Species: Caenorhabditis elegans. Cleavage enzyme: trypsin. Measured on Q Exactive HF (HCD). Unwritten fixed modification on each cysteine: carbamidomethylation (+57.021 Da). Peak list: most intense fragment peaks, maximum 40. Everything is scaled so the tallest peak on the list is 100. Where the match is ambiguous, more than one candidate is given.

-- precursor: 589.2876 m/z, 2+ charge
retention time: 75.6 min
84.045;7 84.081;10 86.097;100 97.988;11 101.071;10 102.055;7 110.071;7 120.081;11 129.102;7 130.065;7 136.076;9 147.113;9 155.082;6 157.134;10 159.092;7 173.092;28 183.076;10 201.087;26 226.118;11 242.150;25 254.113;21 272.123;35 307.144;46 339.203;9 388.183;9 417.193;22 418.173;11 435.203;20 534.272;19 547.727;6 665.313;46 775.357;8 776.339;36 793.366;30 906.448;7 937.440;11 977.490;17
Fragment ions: imm. E-H2O at 84.045, imm. K-NH3 at 84.081, imm. L/I at 86.097, imm. Q at 101.071, a1 at 102.055, y1-H2O at 129.102, y1 at 147.113, a2 at 173.092, b2-H2O at 183.076, b2 at 201.087, internal LQ at 242.150, b3-H2O at 254.113, b3 at 272.123, y2 at 307.144, y3-H2O at 417.193, y3-NH3 at 418.173, y3 at 435.203, y4 at 534.272, y5 at 665.313, y6-NH3 at 776.339, y6 at 793.366, y7 at 906.448, y8 at 977.490
Interpretation: EAALQMVQCK
Match confidence: very strong
Also possible: nothing close
Modifications: only the fixed ones | Chemical formula: C48H84N14O16S2 | Theoretical neutral mass: 1176.5631 Da | Mass error: -2.1 ppm | Matched intensity: 82% | Backbone bonds with an ion: 8 of 9 | Species: Caenorhabditis elegans | Stretches of unproven order: E1-A2